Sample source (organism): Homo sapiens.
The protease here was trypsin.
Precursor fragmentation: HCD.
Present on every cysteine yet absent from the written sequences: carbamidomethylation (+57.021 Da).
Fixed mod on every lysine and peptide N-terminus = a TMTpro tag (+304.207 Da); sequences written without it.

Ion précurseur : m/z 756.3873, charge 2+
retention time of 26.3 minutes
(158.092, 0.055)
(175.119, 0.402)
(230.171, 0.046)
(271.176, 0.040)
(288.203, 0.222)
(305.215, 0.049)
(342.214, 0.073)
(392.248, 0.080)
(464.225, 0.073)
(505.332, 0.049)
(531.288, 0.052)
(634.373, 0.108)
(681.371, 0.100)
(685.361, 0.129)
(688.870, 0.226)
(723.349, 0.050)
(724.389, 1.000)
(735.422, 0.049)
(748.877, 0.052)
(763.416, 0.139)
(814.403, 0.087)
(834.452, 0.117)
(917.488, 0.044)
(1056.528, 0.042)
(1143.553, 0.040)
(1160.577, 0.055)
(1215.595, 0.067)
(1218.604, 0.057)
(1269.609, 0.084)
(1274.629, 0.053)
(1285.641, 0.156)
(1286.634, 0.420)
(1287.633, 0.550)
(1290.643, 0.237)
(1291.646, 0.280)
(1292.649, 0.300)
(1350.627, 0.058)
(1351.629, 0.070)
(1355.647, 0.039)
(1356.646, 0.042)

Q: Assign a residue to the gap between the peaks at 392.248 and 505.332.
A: A gap of 113.084 fits leucine or isoleucine (L/I), residue mass 113.084.

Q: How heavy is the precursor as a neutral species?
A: 1510.760 Da, the result of (m/z minus 1.00728) times 2.

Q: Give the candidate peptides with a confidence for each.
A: SIEEAM[Oxidation]NEIR
How sure: 99%

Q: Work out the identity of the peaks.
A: 175.119 (y1 +R), 288.203 (y2 +I), 531.288 (y4 +NE), 392.248 (b1 +S), 505.332 (b2 +I), 634.373 (b3 +E), 763.416 (b4 +E), 834.452 (b5 +A), 158.092 (y1-NH3), 271.176 (y2-NH3), 685.361 (y6-CH4SO), 814.403 (y7-CH4SO), 1056.528 (y9-CH4SO), 917.488 (b6-CH4SO), 1160.577 (b8-CH4SO), 735.422 (a4), 724.389 (prec-CH4SO^2+), 305.215 (tag ion)

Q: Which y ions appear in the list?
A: y1, y2 and y4.